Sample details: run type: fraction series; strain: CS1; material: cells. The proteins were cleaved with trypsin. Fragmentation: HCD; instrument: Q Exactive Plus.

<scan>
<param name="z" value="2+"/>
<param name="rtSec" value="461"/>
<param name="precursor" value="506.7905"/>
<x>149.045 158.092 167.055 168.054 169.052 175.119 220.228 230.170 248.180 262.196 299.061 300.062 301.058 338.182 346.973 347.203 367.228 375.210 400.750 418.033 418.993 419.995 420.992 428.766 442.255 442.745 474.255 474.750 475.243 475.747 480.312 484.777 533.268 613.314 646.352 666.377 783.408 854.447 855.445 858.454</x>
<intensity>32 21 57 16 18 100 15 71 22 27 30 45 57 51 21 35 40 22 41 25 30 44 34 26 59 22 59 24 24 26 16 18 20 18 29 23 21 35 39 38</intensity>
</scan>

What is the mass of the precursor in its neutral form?
That works out to 1011.566 Da: (m/z − 1.00728) × 2.

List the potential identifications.
[TMT6plex]-HLGETAR (prob. 0.95)

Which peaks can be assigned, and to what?
y1 = 175.12, cleaved tag = 230.17, b1 = 367.23, y3 = 347.20, y6 = 646.35, b4 = 666.38, b5-H2O++ = 375.21, y1-NH3 = 158.09, y5 = 533.27, b2 = 480.31

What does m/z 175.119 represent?
m/z: 175.119 | Ion: y1 | Description: the last residue (R), charge 1+

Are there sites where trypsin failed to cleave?
No missed sites.